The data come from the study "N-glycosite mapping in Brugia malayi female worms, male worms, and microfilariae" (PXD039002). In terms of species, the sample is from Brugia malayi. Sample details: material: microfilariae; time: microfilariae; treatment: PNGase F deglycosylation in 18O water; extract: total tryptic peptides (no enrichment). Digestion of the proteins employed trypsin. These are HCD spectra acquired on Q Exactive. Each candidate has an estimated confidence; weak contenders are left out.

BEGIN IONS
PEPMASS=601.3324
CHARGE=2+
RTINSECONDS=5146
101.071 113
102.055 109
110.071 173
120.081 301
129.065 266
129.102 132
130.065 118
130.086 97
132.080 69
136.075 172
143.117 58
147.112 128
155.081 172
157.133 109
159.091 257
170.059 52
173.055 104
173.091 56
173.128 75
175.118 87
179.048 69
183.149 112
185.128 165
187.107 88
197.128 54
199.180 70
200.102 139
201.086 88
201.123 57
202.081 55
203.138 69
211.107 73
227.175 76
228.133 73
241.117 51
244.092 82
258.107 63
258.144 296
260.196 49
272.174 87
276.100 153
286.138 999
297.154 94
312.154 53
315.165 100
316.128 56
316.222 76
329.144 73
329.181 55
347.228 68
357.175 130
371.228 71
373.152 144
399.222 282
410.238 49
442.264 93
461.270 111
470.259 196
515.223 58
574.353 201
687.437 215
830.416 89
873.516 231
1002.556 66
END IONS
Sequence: AGAEWILNSIK
Chance of being right: 0.99
Modifications: none; Formula: C55H88N14O16; Theoretical neutral mass: 1200.6503 Da; Error: -0.0 ppm; Matched intensity: 32%; Cleavages seen: 9 of 10; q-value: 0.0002; Protein match: NADH-ubiquinone oxidoreductase 75 kDa subunit, mitochondrial (Bma-nuo-5, A0A0K0JNQ8); Precursor neutral mass: 1200.650 Da
Annotated peaks: 129.07 b2 | 159.09 immonium W | 873.52 y7 | 687.44 y6 | 574.35 y5 | 200.10 b3 | 129.10 y1-H2O | 147.11 y1 | 101.07 a2 | 461.27 y4 | 102.06 immonium E | 315.17 int. LNS | 130.09 y1-NH3 | 297.15 int. LNS-H2O | 329.14 b4 | 347.23 y3 | 1002.56 y8 | 258.11 int. GAE | 515.22 b5 | 260.20 y2